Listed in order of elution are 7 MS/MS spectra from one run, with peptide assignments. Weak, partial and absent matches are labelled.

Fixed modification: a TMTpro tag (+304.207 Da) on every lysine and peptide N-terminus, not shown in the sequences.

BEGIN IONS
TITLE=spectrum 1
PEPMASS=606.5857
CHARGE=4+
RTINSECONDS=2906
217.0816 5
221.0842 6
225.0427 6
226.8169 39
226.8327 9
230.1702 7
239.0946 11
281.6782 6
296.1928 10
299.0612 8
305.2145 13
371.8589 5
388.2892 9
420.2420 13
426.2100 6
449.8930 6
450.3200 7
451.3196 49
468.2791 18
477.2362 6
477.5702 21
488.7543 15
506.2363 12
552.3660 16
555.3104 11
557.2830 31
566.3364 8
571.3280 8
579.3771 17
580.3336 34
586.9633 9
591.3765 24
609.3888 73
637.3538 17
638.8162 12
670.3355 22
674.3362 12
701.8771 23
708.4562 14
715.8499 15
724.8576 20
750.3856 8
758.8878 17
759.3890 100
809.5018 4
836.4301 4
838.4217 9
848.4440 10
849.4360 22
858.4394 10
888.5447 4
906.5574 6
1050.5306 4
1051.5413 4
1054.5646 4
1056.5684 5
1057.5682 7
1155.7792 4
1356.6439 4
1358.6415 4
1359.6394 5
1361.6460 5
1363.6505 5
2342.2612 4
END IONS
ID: YSN[Deamidated]GKNEDPTVGTK
Chance of being right: 99%
Alternatives: none
Intensity explained: 54%; Bonds covered: 12 of 13; From protein: Major outer membrane protein (Bd0427, Q6MQN4); Observed mass: 2422.314 Da; Order taken from the database: G4-K5
Peak labels:
451.3196 → y1
552.3660 → y2
609.3888 → y3
708.4562 → y4
809.5018 → y5
906.5574 → y6
468.2791 → b1
555.3104 → b2
670.3355 → b3
580.3336 → b5²⁺
637.3538 → b6²⁺
701.8771 → b7²⁺
759.3890 → b8²⁺
858.4394 → b10²⁺
591.3765 → y3-H2O
296.1928 → y3-H2O²⁺
888.5447 → y6-H2O
571.3280 → b5-H2O²⁺
750.3856 → b8-H2O²⁺
849.4360 → b10-H2O²⁺
305.2145 → whole tag

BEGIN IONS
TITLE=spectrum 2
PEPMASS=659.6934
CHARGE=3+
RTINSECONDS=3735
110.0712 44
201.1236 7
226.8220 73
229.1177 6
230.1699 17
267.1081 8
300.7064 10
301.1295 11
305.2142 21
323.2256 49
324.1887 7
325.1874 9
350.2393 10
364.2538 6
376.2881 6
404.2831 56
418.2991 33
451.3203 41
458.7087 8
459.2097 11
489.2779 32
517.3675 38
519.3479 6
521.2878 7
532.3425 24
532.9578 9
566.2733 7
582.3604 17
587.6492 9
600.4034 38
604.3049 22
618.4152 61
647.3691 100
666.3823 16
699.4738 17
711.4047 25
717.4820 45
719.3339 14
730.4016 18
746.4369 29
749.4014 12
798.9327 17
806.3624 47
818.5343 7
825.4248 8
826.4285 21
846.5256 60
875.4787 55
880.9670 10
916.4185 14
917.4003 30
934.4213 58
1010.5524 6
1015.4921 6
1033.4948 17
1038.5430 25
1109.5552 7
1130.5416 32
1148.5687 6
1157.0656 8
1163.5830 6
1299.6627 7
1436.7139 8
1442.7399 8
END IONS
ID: VLTVEPVQSDDTNVR selected as M+1
Chance of being right: 99%
Alternatives: none
Intensity explained: 46%; Bonds covered: 11 of 14; From protein: ABC-type transporter, periplasmic component (Bd0597, Q6MQ83); Observed mass: 1976.058 Da (M+1 peak); Order taken from the database: T12-R15
Peak labels:
489.2779 → y4
604.3049 → y5
719.3339 → y6
806.3624 → y7
934.4213 → y8
1033.4948 → y9
1130.5416 → y10
404.2831 → b1
517.3675 → b2
618.4152 → b3
717.4820 → b4
846.5256 → b5
916.4185 → y8-H2O
917.4003 → y8-NH3
458.7087 → y8-H2O²⁺
600.4034 → b3-H2O
699.4738 → b4-H2O
376.2881 → a1
818.5343 → a5
201.1236 → int TV
229.1177 → int VE
325.1874 → int PVQ
305.2142 → whole tag
459.2097 → y8-H2O²⁺ isotope

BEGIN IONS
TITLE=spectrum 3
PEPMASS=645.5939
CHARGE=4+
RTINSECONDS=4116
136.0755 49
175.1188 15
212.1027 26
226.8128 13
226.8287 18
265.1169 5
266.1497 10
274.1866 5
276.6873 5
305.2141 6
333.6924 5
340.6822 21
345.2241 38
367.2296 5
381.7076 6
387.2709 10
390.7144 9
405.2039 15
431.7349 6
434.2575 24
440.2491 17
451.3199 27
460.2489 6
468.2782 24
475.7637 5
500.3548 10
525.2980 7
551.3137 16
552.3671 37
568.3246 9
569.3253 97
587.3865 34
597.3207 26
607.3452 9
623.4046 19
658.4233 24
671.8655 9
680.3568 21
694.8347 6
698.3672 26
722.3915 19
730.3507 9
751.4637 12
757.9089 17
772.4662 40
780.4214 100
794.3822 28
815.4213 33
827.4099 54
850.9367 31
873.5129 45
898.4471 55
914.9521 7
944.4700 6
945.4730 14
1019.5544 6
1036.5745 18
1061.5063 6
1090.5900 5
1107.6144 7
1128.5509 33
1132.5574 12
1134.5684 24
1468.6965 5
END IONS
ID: YTPNVADATEAQIQQATK with a sodium ion in place of a proton (+21.982 Da); the site is not settled
Chance of being right: 90%
Alternatives: none
Observed mass: 2578.346 Da
Peak labels:
451.3199 → y1
552.3671 → y2
276.6873 → y2²⁺
623.4046 → y3
751.4637 → y4
671.8655 → y9²⁺
722.3915 → y10²⁺
757.9089 → y11²⁺
815.4213 → y12²⁺
850.9367 → y13²⁺
468.2782 → b1
569.3253 → b2
780.4214 → b4
367.2296 → y4-H2O²⁺
551.3137 → b2-H2O
136.0755 → imm. Y
305.2141 → whole tag

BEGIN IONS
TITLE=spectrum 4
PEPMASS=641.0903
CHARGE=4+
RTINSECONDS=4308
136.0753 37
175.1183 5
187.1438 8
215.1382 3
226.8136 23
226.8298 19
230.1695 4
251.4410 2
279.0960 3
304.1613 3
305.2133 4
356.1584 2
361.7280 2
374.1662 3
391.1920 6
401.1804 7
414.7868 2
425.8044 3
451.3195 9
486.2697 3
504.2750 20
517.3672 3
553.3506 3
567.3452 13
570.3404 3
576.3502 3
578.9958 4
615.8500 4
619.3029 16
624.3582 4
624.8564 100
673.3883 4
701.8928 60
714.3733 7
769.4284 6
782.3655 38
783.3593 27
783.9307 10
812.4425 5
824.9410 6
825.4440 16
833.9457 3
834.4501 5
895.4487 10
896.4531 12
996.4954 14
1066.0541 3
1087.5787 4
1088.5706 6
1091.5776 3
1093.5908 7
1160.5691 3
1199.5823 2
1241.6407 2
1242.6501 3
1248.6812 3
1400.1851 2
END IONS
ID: LKD[Dehydrated]GEDPGYTLYDLSER
Chance of being right: 45%
Alternatives: LKDGE[Dehydrated]DPGYTLYDLSER (prob. 25%); LKDGED[Dehydrated]PGYTLYDLSER (prob. 20%)
Too few site-determining ions to place the modification firmly.
Observed mass: 2560.332 Da
Peak labels (first sequence):
175.1183 → y1
304.1613 → y2
391.1920 → y3
504.2750 → y4
619.3029 → y5
782.3655 → y6
895.4487 → y7
996.4954 → y8
425.8044 → b2²⁺
567.3452 → b5²⁺
624.8564 → b6²⁺
673.3883 → b7²⁺
701.8928 → b8²⁺
833.9457 → b10²⁺
374.1662 → y3-NH3
486.2697 → y4-H2O
615.8500 → b6-H2O²⁺
824.9410 → b10-H2O²⁺
187.1438 → int TL-CO
215.1382 → int TL
279.0960 → int YD
136.0753 → imm. Y
305.2133 → whole tag
834.4501 → b10²⁺ isotope
896.4531 → y7 isotope

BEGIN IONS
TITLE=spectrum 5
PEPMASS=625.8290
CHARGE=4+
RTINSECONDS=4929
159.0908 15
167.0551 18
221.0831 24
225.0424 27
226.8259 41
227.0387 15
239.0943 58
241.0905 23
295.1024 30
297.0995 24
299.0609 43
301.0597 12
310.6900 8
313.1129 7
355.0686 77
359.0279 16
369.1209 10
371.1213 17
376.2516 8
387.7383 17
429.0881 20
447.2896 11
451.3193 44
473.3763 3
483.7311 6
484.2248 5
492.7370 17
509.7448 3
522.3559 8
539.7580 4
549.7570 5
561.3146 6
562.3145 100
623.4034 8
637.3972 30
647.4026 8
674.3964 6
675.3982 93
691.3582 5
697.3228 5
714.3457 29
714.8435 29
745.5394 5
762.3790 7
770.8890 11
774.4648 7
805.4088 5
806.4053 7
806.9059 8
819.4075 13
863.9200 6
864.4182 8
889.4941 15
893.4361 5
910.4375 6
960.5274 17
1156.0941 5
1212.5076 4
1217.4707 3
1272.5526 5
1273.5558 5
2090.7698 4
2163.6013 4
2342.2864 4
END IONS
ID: AADLVDALGQENNPEWK and a sodium ion in place of a proton (+21.982 Da), position not fixed by the fragments
Chance of being right: 90%
Alternatives: none
Observed mass: 2499.287 Da
Peak labels:
451.3193 → y1
637.3972 → y2
714.3457 → y9²⁺
770.8890 → y10²⁺
806.4053 → y11²⁺
863.9200 → y12²⁺
376.2516 → b1
447.2896 → b2
562.3145 → b3
675.3982 → b4
774.4648 → b5
889.4941 → b6
960.5274 → b7
310.6900 → y2-NH3²⁺
762.3790 → y10-NH3²⁺
647.4026 → a4
159.0908 → imm. W
714.8435 → y9²⁺ isotope
806.9059 → y11²⁺ isotope
864.4182 → y12²⁺ isotope

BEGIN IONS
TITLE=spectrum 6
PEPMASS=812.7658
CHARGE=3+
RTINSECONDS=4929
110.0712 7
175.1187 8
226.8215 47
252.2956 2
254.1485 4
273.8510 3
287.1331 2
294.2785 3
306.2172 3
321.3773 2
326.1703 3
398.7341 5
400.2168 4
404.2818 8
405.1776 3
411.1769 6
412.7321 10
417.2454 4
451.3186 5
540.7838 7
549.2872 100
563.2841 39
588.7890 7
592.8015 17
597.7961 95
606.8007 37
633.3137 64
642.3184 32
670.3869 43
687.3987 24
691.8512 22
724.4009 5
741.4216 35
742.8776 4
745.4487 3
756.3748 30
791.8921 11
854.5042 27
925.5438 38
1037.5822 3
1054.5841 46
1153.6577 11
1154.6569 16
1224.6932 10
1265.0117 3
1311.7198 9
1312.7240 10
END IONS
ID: GPLDHD[Dehydrated]GFSAVEAIAPGVIER
Chance of being right: 85%
Alternatives: none
Intensity explained: 72%; Bonds covered: 12 of 20; Observed mass: 2435.276 Da; Order taken from the database: G1-D4, D6-F8, P16-V18, I19-E20
Peak labels:
175.1187 → y1
417.2454 → y3
670.3869 → y6
741.4216 → y7
854.5042 → y8
925.5438 → y9
1054.5841 → y10
1153.6577 → y11
1224.6932 → y12
1311.7198 → y13
687.3987 → b4
412.7321 → b5²⁺
563.2841 → b8²⁺
606.8007 → b9²⁺
642.3184 → b10²⁺
691.8512 → b11²⁺
756.3748 → b12²⁺
791.8921 → b13²⁺
287.1331 → y2-NH3
400.2168 → y3-NH3
724.4009 → y7-NH3
597.7961 → b9-H2O²⁺
633.3137 → b10-H2O²⁺
254.1485 → int PGV
326.1703 → int PLD
110.0712 → imm. H
1312.7240 → y13 isotope

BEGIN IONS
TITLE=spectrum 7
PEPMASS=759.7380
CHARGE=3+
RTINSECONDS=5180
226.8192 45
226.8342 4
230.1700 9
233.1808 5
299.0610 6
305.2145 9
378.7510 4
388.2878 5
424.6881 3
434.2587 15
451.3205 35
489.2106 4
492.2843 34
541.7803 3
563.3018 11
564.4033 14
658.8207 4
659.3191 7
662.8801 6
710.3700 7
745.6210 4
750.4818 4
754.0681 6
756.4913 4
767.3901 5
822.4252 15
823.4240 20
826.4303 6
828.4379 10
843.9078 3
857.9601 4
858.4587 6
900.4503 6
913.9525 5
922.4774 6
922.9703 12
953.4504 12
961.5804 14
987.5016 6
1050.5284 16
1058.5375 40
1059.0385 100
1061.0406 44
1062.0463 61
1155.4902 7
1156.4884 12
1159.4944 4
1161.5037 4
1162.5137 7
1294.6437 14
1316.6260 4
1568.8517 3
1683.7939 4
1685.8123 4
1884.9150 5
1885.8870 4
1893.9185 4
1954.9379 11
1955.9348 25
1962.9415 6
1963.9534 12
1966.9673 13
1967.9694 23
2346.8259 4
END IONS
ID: EEFGGELIDGGPWLK, carrying a sodium ion in place of a proton (+21.982 Da) at an undetermined site
Chance of being right: 90%
Alternatives: none
Observed mass: 2276.192 Da
Peak labels:
451.3205 → y1
564.4033 → y2
750.4818 → y3
961.5804 → y6
662.8801 → y9²⁺
857.9601 → y13²⁺
922.4774 → y14²⁺
434.2587 → b1
563.3018 → b2
710.3700 → b3
767.3901 → b4
953.4504 → b6
1316.6260 → b9
913.9525 → y14-NH3²⁺
754.0681 → precursor-NH3³⁺
305.2145 → whole tag
858.4587 → y13²⁺ isotope

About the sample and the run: The digest was prepared with trypsin. Recorded on Orbitrap Fusion Lumos.